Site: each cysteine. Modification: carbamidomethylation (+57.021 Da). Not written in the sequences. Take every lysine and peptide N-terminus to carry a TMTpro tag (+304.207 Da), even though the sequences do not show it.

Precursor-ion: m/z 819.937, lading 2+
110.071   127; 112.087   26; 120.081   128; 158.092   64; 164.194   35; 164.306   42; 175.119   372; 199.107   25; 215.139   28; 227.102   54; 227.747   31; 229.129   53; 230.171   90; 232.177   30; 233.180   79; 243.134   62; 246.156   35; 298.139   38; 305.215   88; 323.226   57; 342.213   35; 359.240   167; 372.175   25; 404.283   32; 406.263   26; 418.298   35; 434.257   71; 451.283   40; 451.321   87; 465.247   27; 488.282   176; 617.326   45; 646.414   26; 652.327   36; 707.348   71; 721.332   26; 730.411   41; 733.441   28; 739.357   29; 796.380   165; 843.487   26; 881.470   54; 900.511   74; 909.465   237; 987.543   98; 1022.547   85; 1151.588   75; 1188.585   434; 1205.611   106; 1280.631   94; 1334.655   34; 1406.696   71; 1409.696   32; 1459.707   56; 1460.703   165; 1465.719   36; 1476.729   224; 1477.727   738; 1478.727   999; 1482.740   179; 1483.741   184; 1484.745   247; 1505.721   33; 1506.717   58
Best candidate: EW(diox)SGLLEELAR
Certainty: 0.90
Molecular formula: C66[13C]7H116N16[15N]2O24
Theoretical neutral mass: 1637.8585 Da
Share of listed intensity explained: 39%
Cleavages seen: 10 of 10
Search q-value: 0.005
Protein match: ATP-dependent 6-phosphofructokinase, platelet type (PFKP, Q01813)
Location: 140-150
Taxon: Homo sapiens
Observed mass: 1637.859 Da
Residues whose order the peaks leave open: none
Annotation: 112.087 -> R-NH3 immonium; 158.092 -> y1-NH3+; 175.119 -> y1+; 229.129 -> y2-NH3+; 246.156 -> y2+; 305.215 -> cleaved tag; 342.213 -> y3-NH3+; 359.240 -> y3+; 372.175 -> int(LEE); 406.263 -> a1+; 434.257 -> b1+; 488.282 -> y4+; 617.326 -> y5+; 652.327 -> b2+; 730.411 -> y6+; 739.357 -> b3+; 796.380 -> b4+; 843.487 -> y7+; 881.470 -> a5+; 900.511 -> y8+; 909.465 -> b5+; 987.543 -> y9+; 1022.547 -> b6+; 1151.588 -> b7+; 1188.585 -> y10-NH3+; 1205.611 -> y10+; 1280.631 -> b8+

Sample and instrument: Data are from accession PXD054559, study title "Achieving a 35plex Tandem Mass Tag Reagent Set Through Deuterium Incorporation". The sample derives from Homo sapiens. Conditions of this sample: material: cells. Protease: trypsin. Fragmentation = HCD.